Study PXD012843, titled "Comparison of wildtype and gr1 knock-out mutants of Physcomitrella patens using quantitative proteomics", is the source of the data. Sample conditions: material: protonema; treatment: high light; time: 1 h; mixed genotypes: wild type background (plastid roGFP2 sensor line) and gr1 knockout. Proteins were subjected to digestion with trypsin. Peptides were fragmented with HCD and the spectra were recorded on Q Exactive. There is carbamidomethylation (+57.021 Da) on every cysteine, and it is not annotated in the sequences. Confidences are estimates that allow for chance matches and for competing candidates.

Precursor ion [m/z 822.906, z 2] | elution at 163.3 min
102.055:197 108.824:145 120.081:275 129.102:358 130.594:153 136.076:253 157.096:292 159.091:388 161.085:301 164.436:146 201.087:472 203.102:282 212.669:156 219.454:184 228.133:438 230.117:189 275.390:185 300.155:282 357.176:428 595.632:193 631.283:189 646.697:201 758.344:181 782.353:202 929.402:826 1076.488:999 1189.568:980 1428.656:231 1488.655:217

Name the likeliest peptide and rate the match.
1) GVAEVLFGNYEFSGR 99%

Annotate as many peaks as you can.
- imm. E, 102.06
- imm. F, 120.08
- a2+, 129.10
- imm. Y, 136.08
- b2+, 157.10
- int(AE), 201.09
- b3+, 228.13
- int(VAE), 300.16
- b4+, 357.18
- y6+, 758.34
- y8+, 929.40
- y9+, 1076.49
- y10+, 1189.57

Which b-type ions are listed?
b2, b3 and b4.

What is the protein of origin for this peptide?
beta-glucosidase (LOC112284018, A0A2K1KDT4), residues 577 to 591.